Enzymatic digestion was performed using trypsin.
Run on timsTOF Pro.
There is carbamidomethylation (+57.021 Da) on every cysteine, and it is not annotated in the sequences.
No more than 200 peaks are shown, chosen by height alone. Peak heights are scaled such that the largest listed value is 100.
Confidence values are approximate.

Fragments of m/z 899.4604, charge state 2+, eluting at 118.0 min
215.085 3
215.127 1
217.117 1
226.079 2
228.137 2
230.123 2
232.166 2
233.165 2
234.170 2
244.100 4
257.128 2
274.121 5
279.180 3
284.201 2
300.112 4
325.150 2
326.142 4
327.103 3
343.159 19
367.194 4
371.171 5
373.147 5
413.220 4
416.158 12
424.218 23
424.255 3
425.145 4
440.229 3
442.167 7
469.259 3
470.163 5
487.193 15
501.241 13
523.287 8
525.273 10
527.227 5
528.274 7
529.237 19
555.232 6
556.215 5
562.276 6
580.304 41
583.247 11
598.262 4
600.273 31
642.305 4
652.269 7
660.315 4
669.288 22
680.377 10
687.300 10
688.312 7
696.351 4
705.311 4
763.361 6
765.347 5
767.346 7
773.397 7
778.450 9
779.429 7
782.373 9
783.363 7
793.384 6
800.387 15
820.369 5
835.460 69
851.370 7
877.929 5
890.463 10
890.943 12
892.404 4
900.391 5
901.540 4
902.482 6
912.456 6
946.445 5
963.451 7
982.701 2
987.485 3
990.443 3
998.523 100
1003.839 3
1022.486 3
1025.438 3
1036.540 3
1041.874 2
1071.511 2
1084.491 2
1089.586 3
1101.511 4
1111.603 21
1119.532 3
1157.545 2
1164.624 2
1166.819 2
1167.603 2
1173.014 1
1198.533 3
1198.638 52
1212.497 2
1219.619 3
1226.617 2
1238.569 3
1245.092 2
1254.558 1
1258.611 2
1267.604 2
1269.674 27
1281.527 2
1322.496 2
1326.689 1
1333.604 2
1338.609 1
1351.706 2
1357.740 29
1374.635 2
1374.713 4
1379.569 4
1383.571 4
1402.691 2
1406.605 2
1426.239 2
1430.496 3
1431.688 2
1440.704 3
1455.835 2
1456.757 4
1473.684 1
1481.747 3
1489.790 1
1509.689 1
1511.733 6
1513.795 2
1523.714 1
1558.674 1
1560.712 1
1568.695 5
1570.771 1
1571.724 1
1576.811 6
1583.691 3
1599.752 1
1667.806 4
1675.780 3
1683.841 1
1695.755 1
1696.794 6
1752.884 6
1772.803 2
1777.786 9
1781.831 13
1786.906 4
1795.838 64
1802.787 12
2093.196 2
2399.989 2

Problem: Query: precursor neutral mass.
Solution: (m/z − 1.00728) × 2 = 1796.906 Da.

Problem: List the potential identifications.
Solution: INDWASIYGVVGVGYGK
P(correct): 0.99

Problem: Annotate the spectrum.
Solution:
| m/z | ion |
|---|---|
| 367.19 | y3 +YGK |
| 424.22 | y4 +G |
| 523.29 | y5 +V |
| 580.30 | y6 +G |
| 835.46 | y9 +GVV |
| 998.52 | y10 +Y |
| 1111.60 | y11 +I |
| 1198.64 | y12 +S |
| 1269.67 | y13 +A |
| 1570.77 | y15 +DW |
| 343.16 | b3 +IND |
| 529.24 | b4 +W |
| 600.27 | b5 +A |
| 687.30 | b6 +S |
| 800.39 | b7 +I |
| 963.45 | b8 +Y |
| 1119.53 | b10 +GV |
| 1667.81 | y16-NH3 |
| 325.15 | b3-H2O |
| 583.25 | b5-NH3 |
| 669.29 | b6-H2O |
| 782.37 | b7-H2O |
| 783.36 | b7-NH3 |
| 1258.61 | b12-NH3 |
| 501.24 | a4 |
| 890.94 | p-NH3^2+ |
| 373.15 | internal-DWA |
| 487.19 | internal-NDWA |

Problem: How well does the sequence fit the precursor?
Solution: Computed m/z 899.4621, giving -1.9 ppm error.